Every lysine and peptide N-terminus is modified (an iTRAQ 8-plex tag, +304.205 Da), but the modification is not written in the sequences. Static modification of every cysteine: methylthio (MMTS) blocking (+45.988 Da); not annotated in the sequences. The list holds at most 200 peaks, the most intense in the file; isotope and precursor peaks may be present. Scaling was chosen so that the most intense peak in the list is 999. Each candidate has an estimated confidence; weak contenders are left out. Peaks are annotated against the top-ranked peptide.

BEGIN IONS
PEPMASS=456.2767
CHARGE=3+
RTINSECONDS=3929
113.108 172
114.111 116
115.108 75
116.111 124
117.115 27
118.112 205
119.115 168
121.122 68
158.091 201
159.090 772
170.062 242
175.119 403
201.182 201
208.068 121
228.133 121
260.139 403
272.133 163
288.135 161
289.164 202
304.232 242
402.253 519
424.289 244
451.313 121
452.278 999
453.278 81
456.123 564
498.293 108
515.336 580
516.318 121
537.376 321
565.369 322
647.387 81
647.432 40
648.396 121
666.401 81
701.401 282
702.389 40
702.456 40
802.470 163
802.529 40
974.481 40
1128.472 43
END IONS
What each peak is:
175.119 y1
289.164 y2
402.253 y3
515.336 y4
701.401 y5
802.470 y6
452.278 b1
565.369 b2
666.401 b3
158.091 y1-NH3
272.133 y2-NH3
648.396 b3-H2O
424.289 a1
537.376 a2
260.139 int. TW-CO
288.135 int. TW
159.090 imm. W
113.108 tag reporter
114.111 tag reporter
115.108 tag reporter
116.111 tag reporter
117.115 tag reporter
118.112 tag reporter
119.115 tag reporter
121.122 tag reporter
453.278 b1 iso1
Top hit: FLTWILNR (0.99)
Share of listed intensity explained: 76% | Backbone bonds with an ion: 7 of 7 | Protein match: Asparagine--tRNA ligase, cytoplasmic (NARS1, O43776) | Taxon: Homo sapiens

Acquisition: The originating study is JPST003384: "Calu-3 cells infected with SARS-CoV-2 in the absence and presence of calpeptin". Organism of origin: Homo sapiens. Peptides were generated by digestion with trypsin. The mass spectrometer was TripleTOF 5600.